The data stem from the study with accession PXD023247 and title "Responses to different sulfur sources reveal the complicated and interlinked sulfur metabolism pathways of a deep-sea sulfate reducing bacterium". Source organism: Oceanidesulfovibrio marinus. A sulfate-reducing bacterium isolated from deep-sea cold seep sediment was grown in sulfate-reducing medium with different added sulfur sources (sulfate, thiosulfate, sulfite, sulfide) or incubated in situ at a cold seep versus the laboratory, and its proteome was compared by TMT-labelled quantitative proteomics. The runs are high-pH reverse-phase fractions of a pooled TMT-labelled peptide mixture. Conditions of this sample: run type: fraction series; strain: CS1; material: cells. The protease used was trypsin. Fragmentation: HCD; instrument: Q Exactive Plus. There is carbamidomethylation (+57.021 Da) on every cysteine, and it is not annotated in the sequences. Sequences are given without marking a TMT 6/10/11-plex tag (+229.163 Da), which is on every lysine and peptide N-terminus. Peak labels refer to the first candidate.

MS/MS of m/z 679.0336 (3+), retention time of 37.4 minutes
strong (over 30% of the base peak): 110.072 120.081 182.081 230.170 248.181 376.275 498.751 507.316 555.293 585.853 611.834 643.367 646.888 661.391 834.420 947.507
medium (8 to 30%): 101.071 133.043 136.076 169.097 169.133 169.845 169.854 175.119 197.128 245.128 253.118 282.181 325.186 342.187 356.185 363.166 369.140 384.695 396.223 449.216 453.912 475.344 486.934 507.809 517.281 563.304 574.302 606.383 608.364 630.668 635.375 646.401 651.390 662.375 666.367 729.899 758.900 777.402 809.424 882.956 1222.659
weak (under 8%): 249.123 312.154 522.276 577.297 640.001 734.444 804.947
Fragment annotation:
* 182.081 = y1 +Y
* 253.118 = y2 +A
* 577.297 = y5 +PVQ
* 517.281 = b3 +ATD
* 574.302 = b4 +G
* 356.185 = b5(2+) +H
* 384.695 = b6(2+) +G
* 449.216 = b7(2+) +E
* 498.751 = b8(2+) +V
* 555.293 = b9(2+) +I
* 1222.659 = b10 +L
* 611.834 = b10(2+)
* 729.899 = b12(2+) +HV
* 363.166 = y3-H2O
* 325.186 = int. PVQ
* 396.223 = int. PVQA
* 101.071 = imm(Q)
* 110.072 = imm(H)
* 136.076 = imm(Y)
* 230.170 = whole tag
Suggested sequence: ATDGHGEVILHVPVQAY (prob. 0.99)
Molecular formula: C89[13C]4H144N23[15N]O27; Calculated monoisotopic mass: 2034.0737 Da; Precursor mass error: +2.6 ppm; Matched intensity: 32%; Specificity: one end was not made by the enzyme; Residues whose order the peaks leave open: A1-D3, H11-V12, P13-Q15